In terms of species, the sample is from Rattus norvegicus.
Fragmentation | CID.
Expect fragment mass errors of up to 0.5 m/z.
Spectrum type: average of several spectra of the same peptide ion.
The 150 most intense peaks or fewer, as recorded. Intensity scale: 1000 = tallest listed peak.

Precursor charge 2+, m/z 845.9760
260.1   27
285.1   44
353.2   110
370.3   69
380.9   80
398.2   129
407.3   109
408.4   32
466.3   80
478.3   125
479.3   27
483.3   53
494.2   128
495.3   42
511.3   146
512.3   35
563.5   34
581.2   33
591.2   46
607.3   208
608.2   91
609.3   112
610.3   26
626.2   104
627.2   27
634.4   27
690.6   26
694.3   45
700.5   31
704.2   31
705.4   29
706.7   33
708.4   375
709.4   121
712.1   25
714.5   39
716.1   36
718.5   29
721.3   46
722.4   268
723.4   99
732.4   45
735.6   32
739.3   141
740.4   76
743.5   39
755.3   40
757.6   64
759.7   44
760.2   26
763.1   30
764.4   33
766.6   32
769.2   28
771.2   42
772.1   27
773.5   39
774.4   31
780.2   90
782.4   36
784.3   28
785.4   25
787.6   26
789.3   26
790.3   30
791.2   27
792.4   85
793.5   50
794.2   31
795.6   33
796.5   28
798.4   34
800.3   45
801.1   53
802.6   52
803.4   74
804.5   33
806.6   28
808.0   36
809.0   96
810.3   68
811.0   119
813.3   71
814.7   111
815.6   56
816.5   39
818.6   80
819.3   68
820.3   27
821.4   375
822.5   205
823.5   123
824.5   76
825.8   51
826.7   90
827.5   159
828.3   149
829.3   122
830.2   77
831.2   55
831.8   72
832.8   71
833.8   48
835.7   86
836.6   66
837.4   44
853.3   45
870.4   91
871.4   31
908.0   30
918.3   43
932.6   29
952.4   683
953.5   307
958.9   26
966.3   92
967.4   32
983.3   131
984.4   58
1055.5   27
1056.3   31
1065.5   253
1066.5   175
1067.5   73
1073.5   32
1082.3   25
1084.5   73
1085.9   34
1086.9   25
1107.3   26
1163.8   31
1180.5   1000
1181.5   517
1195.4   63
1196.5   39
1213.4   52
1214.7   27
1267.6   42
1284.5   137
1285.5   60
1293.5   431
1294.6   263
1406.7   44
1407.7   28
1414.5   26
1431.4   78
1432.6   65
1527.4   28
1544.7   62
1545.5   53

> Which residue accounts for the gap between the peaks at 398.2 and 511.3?
The gap amounts to 113.1; the matching residue is leucine or isoleucine (L/I) at residue mass 113.1.

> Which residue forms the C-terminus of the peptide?
Lysine, i.e. K.

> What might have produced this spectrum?
IGNLIDIMITEAFLK, probability 99%

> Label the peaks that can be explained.
y2 260.1 | b3 285.1 | b4 398.2 | y3 407.3 | y3 iso1 408.4 | y4 478.3 | y4 iso1 479.3 | a5 483.3 | b5-NH3 494.2 | b5-NH3 iso1 495.3 | b5 511.3 | b5 iso1 512.3 | y5 607.3 | b6-NH3 609.3 | b6-NH3 iso1 610.3 | b6 626.2 | b6 iso1 627.2 | y6 708.4 | y6 iso1 709.4 | b7-H2O 721.3 | b7-NH3 722.4 | b7-NH3 iso1 723.4 | b7 739.3 | b7 iso1 740.4 | y7-H2O 803.4 | y7 821.4 | y7 iso1 822.5 | b8 870.4 | b8 iso1 871.4 | y8 952.4 | y8 iso1 953.5 | b9-NH3 966.3 | b9-NH3 iso1 967.4 | b9 983.3 | b9 iso1 984.4 | y9 1065.5 | b10 1084.5 | y10 1180.5 | y10 iso1 1181.5 | b12-NH3 1267.6 | b12 1284.5 | b12 iso1 1285.5 | y11 1293.5 | y11 iso1 1294.6 | y12 1406.7 | y12 iso1 1407.7 | b14 1544.7 | b14 iso1 1545.5

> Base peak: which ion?
The ion at m/z 1180.5 is y10, corresponding to the last 10 residues (DIMITEAFLK), charge 1+.

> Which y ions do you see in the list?
y2, y3, y4, y5, y6, y7, y8, y9, y10, y11 and y12.

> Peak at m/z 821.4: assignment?
The peak at m/z 821.4 is the ion y7, which here means the last 7 residues (ITEAFLK), charge 1+.

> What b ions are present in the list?
b3, b4, b5, b6, b7, b8, b9, b10, b12 and b14.